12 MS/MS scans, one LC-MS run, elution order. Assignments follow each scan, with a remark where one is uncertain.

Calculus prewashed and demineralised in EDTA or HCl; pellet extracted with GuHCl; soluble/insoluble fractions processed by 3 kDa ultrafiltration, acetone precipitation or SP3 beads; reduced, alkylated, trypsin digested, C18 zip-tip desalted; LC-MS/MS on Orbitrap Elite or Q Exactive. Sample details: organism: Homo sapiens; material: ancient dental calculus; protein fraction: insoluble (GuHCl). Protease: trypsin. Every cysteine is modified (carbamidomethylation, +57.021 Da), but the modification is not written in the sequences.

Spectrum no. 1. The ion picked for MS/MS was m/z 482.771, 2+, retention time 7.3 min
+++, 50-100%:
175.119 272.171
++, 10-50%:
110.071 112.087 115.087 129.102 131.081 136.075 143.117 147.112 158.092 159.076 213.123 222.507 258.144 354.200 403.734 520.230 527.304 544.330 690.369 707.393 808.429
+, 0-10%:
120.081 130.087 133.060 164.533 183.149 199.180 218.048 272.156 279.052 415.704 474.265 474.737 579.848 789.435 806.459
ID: unknown

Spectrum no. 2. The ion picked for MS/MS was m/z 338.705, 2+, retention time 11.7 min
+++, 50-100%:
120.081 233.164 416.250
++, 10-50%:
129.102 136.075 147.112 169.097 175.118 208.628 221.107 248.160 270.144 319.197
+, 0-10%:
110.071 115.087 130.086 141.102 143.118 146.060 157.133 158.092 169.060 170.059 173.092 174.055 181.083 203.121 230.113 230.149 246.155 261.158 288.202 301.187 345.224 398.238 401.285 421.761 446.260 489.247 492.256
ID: not identified

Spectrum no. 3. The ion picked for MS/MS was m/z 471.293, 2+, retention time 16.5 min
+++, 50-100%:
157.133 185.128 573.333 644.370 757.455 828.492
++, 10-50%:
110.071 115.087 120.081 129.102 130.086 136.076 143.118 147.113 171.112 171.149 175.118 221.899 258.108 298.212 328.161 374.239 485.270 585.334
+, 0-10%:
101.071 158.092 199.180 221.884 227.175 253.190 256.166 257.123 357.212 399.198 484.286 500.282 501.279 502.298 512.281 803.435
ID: IALAAQQVK, firm, 99%
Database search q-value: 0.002
Peaks accounted for: 101.07 [imm. Q] | 129.10 [y1-H2O] | 130.09 [y1-NH3] | 147.11 [y1] | 157.13 [a2] | 185.13 [b2] | 256.17 [ALA internal] | 257.12 [QQ internal] | 298.21 [b3] | 328.16 [AQQ internal] | 357.21 [y3-NH3] | 374.24 [y3] | 399.20 [AAQQ internal] | 484.29 [y4-H2O] | 485.27 [y4-NH3] | 502.30 [y4] | 573.33 [y5] | 644.37 [y6] | 757.46 [y7] | 828.49 [y8]

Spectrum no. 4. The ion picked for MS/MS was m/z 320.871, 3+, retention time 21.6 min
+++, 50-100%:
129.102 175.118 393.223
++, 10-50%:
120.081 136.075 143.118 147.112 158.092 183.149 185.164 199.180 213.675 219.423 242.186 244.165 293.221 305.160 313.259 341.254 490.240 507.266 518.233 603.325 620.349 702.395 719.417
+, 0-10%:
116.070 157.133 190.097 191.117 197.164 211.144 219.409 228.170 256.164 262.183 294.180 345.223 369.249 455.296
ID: LKVINAFR, good, 90%
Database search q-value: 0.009
Peaks accounted for: 120.08 [imm. F] | 158.09 [y1-NH3] | 175.12 [y1] | 228.17 [KV internal] | 242.19 [b2] | 305.16 [y2-NH3] | 313.26 [a3] | 341.25 [b3] | 393.22 [y3] | 455.30 [KVIN internal] | 490.24 [y4-NH3] | 507.27 [y4] | 603.33 [y5-NH3] | 620.35 [y5] | 702.40 [y6-NH3] | 719.42 [y6]

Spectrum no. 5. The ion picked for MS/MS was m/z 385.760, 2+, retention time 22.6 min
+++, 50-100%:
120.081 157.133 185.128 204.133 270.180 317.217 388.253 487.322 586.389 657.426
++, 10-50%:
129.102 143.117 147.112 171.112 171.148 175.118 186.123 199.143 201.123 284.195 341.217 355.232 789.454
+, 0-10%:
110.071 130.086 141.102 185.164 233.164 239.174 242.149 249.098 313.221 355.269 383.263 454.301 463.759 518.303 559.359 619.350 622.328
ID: IAVVALGK, firm, 98%
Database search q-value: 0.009
Peaks accounted for: 129.10 [y1-H2O] | 130.09 [y1-NH3] | 143.12 [AV-CO internal] | 147.11 [y1] | 157.13 [a2] | 171.11 [AV internal] | 171.15 [VV-CO internal] | 185.13 [b2] | 186.12 [y2-H2O] | 199.14 [VV internal] | 204.13 [y2] | 242.15 [ALG internal] | 270.18 [AVV internal] | 284.20 [b3] | 317.22 [y3] | 341.22 [AVVA internal] | 355.27 [a4] | 383.26 [b4] | 388.25 [y4] | 454.30 [b5] | 487.32 [y5] | 586.39 [y6] | 657.43 [y7]

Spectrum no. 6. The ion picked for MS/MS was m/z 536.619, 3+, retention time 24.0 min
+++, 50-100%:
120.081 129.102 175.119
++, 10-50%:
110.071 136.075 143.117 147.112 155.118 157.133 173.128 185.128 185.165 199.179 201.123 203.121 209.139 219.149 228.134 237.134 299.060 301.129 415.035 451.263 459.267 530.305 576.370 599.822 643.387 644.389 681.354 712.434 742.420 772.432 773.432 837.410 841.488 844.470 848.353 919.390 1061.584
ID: FVYHGEDALSTLKK, firm, 98%
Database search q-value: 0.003
Peaks accounted for: 110.07 [imm. H] | 120.08 [imm. F] | 129.10 [y1-H2O] | 136.08 [imm. Y] | 147.11 [y1] | 219.15 [a2] | 576.37 [y5] | 599.82 [y11²⁺] | 681.35 [y12²⁺] | 848.35 [b7] | 919.39 [b8] | 1061.58 [y10]

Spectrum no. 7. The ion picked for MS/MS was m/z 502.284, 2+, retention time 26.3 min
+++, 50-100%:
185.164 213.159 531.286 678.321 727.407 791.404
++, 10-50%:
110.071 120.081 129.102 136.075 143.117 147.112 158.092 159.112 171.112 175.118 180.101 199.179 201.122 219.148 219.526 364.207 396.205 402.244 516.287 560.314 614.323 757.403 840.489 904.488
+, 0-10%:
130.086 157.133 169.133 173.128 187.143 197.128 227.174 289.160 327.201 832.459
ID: VLLM(+15.99)ELNR, firm, 99%
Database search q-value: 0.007
Peaks accounted for: 158.09 [y1-NH3] | 175.12 [y1] | 185.16 [a2] | 199.18 [LL-CO internal] | 213.16 [b2] | 227.17 [LL internal] | 289.16 [y2] | 364.21 [y6-CH4SO²⁺] | 396.21 [y6²⁺] | 402.24 [y3] | 531.29 [y4] | 614.32 [y5-CH4SO] | 678.32 [y5] | 727.41 [y6-CH4SO] | 791.40 [y6] | 840.49 [y7-CH4SO] | 904.49 [y7]

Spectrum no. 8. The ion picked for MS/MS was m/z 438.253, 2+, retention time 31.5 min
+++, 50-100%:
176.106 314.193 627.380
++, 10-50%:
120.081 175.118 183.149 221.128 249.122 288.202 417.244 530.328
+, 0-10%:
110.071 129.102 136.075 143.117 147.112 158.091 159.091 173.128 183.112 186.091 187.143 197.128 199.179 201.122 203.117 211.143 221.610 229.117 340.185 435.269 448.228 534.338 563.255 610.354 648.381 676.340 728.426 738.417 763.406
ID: FTPLELR, firm, 98%
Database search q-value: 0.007
Peaks accounted for: 120.08 [imm. F] | 158.09 [y1-NH3] | 175.12 [y1] | 183.15 [PL-CO internal] | 211.14 [PL internal] | 221.13 [a2] | 249.12 [b2] | 288.20 [y2] | 314.19 [y5²⁺] | 340.19 [PLE internal] | 417.24 [y3] | 530.33 [y4] | 610.35 [y5-NH3] | 627.38 [y5] | 728.43 [y6]

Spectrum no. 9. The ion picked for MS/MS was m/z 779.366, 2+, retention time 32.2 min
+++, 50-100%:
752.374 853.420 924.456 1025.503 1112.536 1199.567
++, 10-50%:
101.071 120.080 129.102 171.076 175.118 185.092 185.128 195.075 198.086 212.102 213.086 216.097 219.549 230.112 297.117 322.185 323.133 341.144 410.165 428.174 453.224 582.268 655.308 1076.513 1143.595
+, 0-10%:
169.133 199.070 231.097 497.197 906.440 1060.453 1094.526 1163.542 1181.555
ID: DTQTSTATGIEMFR, firm, 99%
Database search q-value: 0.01
Peaks accounted for: 101.07 [imm. Q] | 120.08 [imm. F] | 175.12 [y1] | 199.07 [b2-H2O] | 212.10 [TQ-H2O internal] | 230.11 [TQ internal] | 322.19 [y2] | 428.17 [b4-H2O] | 453.22 [y3] | 582.27 [y4] | 752.37 [y6] | 853.42 [y7] | 906.44 [y8-H2O] | 924.46 [y8] | 1025.50 [y9] | 1094.53 [y10-H2O] | 1112.54 [y10]

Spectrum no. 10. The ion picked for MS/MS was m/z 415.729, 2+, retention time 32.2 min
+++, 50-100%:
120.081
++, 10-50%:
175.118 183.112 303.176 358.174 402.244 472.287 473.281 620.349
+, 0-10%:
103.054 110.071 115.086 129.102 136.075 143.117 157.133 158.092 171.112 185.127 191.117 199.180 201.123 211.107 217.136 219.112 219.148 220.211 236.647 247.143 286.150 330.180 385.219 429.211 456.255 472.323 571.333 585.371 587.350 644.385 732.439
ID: (-17.03)-QVFAVQR, good, 85%; or none of these, speculative, 15%
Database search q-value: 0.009
Peaks accounted for: 120.08 [imm. F] | 143.12 [AV-CO internal] | 158.09 [y1-NH3] | 171.11 [AV internal] | 175.12 [y1] | 183.11 [a2] | 191.12 [FA-CO internal] | 211.11 [b2] | 219.11 [FA internal] | 219.15 [VF-CO internal] | 247.14 [VF internal] | 286.15 [y2-NH3] | 303.18 [y2] | 330.18 [a3] | 358.17 [b3] | 385.22 [y3-NH3] | 402.24 [y3] | 429.21 [b4] | 456.26 [y4-NH3] | 473.28 [y4] | 620.35 [y5]

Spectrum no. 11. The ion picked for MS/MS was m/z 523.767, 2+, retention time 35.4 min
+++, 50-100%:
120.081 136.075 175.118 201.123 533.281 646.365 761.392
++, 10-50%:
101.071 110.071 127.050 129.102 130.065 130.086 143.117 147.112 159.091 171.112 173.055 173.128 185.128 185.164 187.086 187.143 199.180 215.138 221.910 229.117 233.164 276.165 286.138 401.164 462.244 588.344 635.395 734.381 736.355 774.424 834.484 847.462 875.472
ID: GDIDLAWTR, firm, 99%
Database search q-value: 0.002
Peaks accounted for: 159.09 [imm. W] | 173.06 [b2] | 175.12 [y1] | 276.17 [y2] | 286.14 [b3] | 401.16 [b4] | 462.24 [y3] | 533.28 [y4] | 646.37 [y5] | 761.39 [y6]

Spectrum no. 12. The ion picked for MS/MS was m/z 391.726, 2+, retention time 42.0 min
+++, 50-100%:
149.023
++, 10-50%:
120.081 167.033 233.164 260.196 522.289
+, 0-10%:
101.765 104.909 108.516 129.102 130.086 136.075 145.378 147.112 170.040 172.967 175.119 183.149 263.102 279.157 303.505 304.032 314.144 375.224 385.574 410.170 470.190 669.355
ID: no reliable match